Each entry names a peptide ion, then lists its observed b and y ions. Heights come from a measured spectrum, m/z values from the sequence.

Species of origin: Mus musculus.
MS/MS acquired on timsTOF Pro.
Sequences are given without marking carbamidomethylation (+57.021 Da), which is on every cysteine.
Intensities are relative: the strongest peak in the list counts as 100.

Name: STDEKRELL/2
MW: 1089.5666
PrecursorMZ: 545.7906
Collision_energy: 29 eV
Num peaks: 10
304.114 13 b3
374.229 70 y3
530.330 73 y4
658.425 56 y5
717.353 70 b6
787.467 60 y6
846.395 50 b7
902.494 100 y7
959.479 49 b8
1003.542 30 y8

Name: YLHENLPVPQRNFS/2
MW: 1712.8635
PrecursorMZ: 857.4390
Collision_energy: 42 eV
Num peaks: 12
414.214 35 b3
523.262 36 y4
543.256 26 b4
651.321 14 y5
657.299 10 b5
748.374 100 y6
770.383 28 b6
847.442 29 y7
867.436 19 b7
944.495 19 y8
966.504 20 b8
1057.579 11 y9

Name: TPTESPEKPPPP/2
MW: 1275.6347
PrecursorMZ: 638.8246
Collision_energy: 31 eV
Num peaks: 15
300.155 50 b3
310.176 57 y3
407.229 39 y4
429.198 19 b4
516.230 92 b5
535.324 51 y5
613.283 32 b6
742.325 36 b7
761.419 100 y7
848.451 45 y8
870.420 80 b8
967.473 41 b9
977.494 37 y9
1064.526 8 b10
1078.542 46 y10